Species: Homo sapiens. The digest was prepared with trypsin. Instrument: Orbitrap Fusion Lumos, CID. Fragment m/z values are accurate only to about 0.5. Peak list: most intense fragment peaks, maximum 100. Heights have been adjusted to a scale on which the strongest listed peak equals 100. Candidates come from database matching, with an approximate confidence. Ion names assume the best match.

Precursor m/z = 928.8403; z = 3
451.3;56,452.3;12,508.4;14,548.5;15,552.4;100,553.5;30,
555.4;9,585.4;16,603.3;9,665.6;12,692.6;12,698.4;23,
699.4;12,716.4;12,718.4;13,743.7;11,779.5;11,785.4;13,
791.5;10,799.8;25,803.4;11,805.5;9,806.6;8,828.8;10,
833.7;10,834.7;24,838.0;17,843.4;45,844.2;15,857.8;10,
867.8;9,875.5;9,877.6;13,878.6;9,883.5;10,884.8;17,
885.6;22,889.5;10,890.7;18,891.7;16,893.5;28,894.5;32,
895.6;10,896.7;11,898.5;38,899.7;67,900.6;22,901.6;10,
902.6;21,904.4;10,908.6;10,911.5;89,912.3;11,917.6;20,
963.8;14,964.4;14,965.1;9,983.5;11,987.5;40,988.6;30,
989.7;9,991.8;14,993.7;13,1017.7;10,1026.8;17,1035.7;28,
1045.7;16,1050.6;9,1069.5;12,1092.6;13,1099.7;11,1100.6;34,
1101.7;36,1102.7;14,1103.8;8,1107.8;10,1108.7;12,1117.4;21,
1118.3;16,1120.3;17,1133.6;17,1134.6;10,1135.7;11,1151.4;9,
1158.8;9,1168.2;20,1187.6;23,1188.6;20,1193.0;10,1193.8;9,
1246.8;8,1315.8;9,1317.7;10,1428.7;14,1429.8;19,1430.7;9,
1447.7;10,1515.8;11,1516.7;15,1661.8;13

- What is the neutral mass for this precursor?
  2783.499 Da, from (m/z − 1.00728) × 3.

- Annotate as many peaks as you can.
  [(451.3, "y1 +K(tmtpro)"), (552.4, "y2 +T"), (665.6, "y3 +L"), (779.5, "y4 +N"), (894.5, "y5 +D"), (993.7, "y6 +V"), (843.4, "y12^2+"), (899.7, "y13^2+ +L"), (991.8, "y15^2+ +LA"), (1193.0, "y19^2+"), (603.3, "b5"), (716.4, "b6 +L"), (803.4, "b7 +S"), (987.5, "b9 +LA"), (1100.6, "b10 +L"), (1187.6, "b11 +S"), (1428.7, "b13 +QI"), (1515.8, "b14 +S"), (896.7, "b16^2+ +YL"), (1117.4, "b20^2+"), (698.4, "b6-H2O"), (785.4, "b7-H2O"), (898.5, "b8-H2O"), (1158.8, "b21-H2O^2+"), (452.3, "y1 iso1"), (553.5, "y2 iso1"), (699.4, "b6-H2O iso1"), (895.6, "y5 iso1"), (988.6, "b9 iso1"), (1188.6, "b11 iso1")]

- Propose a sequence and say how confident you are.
  (ac)-MNLDSLSLALSQISYLVDNLTK(tmtpro) [firm, 99%]

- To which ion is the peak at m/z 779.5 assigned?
  The ion at m/z 779.5 is y4, corresponding to the last 4 residues (NLTK), charge 1+.

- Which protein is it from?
  CCR4-NOT transcription complex subunit 1 (CNOT1, A5YKK6), residues 1 to 22.